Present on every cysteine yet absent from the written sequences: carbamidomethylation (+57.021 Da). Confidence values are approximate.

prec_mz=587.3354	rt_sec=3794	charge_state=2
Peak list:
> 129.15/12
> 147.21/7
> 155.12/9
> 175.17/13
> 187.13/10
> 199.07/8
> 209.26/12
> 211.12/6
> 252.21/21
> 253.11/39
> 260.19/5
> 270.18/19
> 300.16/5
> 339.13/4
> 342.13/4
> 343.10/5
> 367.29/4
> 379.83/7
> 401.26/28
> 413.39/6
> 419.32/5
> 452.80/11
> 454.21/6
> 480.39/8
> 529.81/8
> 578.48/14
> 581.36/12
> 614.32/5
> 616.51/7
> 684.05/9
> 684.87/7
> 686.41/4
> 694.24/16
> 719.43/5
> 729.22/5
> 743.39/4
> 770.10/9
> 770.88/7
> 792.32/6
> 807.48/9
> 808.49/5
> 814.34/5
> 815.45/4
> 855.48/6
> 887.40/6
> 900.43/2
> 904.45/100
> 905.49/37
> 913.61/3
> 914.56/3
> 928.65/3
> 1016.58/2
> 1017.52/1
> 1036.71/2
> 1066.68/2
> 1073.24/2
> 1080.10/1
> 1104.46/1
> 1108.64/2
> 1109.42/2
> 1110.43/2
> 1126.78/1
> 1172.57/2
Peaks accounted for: 904.45 y8 | 253.11 b2-17 | 905.49 y8+i | 252.21 b2-18 | 270.18 b2 | 694.24 y6 or b6 | 578.48 p-18^2 | 175.17 y1 | 581.36 y5 | 452.80 y8^2 | 807.48 y7 | 808.49 y7+i | 367.29 b3 | 928.65 b8
Leading candidate: [Delta:H(2)C(2)]-DKPLLTAYAR
Chance of being right: 70%
Next best: none close

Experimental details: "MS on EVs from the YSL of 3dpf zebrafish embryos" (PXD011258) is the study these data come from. Derived from Danio rerio. The sample: material: extracellular vesicles. Digestion enzyme: trypsin. Instrument used: LTQ Orbitrap. Fragmentation used: HCD. The fragment scans are low resolution (about ±0.5 m/z).